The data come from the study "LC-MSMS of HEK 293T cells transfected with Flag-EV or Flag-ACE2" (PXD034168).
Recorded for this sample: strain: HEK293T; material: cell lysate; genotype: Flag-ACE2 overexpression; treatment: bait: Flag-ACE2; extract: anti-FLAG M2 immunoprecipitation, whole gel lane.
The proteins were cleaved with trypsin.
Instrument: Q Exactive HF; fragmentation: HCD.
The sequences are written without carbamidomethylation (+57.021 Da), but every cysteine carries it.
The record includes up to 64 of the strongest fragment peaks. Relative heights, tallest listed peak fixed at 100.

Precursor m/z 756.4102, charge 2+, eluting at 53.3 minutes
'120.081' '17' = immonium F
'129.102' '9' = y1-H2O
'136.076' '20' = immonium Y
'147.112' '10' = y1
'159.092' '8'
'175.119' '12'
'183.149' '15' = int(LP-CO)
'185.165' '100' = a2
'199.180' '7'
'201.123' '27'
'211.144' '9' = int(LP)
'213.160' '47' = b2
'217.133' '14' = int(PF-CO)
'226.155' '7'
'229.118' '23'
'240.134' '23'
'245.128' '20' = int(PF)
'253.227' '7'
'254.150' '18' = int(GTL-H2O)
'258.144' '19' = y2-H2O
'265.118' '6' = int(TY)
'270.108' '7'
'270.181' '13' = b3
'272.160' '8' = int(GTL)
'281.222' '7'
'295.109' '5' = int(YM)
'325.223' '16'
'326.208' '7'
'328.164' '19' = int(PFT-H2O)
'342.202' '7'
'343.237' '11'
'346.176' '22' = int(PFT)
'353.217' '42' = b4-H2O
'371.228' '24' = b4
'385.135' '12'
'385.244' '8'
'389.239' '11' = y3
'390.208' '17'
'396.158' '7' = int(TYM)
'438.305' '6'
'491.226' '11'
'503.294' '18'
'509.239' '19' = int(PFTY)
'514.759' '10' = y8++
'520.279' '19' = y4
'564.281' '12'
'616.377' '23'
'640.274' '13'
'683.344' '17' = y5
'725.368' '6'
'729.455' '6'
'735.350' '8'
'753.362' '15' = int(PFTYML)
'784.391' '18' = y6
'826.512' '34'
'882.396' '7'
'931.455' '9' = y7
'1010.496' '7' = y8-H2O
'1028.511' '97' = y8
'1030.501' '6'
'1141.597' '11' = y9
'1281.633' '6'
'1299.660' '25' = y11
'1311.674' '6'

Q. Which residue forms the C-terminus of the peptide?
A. Lysine, written K.

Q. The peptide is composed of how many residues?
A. The peptide is 13 residues long.

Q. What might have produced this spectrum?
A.
1. IVGTLPFTYMLEK - firm, 99%

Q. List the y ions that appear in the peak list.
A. y1, y3, y4, y5, y6, y7, y8, y9 and y11.